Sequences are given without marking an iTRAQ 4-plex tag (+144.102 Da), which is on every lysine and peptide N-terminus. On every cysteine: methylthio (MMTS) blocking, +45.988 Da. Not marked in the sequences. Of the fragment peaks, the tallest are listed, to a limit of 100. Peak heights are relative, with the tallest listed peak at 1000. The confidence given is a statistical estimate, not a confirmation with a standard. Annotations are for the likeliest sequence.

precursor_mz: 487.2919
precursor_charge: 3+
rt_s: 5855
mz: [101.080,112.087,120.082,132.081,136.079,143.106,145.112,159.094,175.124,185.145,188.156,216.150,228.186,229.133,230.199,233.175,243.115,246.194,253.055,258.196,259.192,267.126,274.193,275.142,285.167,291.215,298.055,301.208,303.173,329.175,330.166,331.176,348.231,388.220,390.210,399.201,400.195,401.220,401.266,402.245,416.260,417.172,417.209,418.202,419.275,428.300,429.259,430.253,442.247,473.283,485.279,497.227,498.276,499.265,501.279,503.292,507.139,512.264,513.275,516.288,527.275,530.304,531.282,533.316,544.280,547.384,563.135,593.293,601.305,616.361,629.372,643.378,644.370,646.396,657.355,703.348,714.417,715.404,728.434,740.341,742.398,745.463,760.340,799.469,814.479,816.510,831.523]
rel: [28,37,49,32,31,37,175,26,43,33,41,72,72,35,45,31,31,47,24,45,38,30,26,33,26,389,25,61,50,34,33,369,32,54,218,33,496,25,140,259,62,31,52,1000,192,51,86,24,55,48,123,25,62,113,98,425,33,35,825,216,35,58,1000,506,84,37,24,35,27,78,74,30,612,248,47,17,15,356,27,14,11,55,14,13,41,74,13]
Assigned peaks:
216.15: b1
274.19: y1-NH3
291.22: y1
303.17: a2
331.18: b2
348.23: y8(3+)
390.21: a3
400.20: b3-H2O
401.27: y2-H2O
402.25: y2-NH3
418.20: b3
419.28: y2
503.29: a4
513.28: b4-H2O
516.29: y3-NH3
531.28: b4
533.32: y3
629.37: y4-NH3
644.37: b5
646.40: y4
715.40: b6
728.43: y5-NH3
745.46: y5
799.47: y6-NH3
814.48: b7
816.51: y6
Peptide: ADSIIAVINQK
Estimated confidence: firm, 99%
Could also be: none
Modified residues: only the fixed ones; Theoretical neutral mass: 1458.8650 Da; Mass error: -7.6 ppm; Matched intensity: 74%; Bonds covered: 10 of 10; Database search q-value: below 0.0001; Taxon: Acidithiobacillus ferrooxidans

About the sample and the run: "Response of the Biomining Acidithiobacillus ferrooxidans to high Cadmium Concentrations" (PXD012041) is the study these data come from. The sample originates from Acidithiobacillus ferrooxidans ATCC 53993. Digested with trypsin. Measured on TripleTOF 5600.